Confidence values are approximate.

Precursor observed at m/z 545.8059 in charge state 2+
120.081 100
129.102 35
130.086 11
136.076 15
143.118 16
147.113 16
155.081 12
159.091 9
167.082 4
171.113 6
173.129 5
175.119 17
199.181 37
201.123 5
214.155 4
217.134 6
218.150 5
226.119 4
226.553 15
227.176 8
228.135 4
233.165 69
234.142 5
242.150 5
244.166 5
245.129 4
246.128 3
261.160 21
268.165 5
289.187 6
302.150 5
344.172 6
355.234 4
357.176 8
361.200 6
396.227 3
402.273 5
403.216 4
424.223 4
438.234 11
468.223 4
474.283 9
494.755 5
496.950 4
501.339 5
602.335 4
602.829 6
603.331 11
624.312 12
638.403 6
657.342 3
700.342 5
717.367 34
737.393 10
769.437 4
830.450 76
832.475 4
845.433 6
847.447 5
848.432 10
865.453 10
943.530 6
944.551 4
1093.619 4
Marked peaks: y1 +R at 175.12 | y2 +W at 361.20 | y3 +I at 474.28 | y4 +E at 603.33 | y5 +N at 717.37 | y6 +I at 830.45 | y7 +I at 943.53 | b2 +FI at 261.16 | y2-NH3 at 344.17 | y5-NH3 at 700.34 | a2 at 233.17 | int II-CO at 199.18 | int II at 227.18 | int IN at 228.14 | int INE at 357.18 | imm. F at 120.08 | imm. W at 159.09
Assignment: FIINEIWR
Reliability: 99%
Other possibilities: none found
PTMs: none; Elemental formula: C53H79N13O12; Calculated mass: 1089.5971 Da; Error: +0.1 ppm; Intensity explained: 56%; Protein's organism: Fervidobacterium pennivorans; Precursor neutral mass: 1089.597 Da

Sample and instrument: Organism of origin: Fervidobacterium pennivorans DSM 9078. The proteins were cleaved with trypsin. Instrument used: Orbitrap Exploris 480.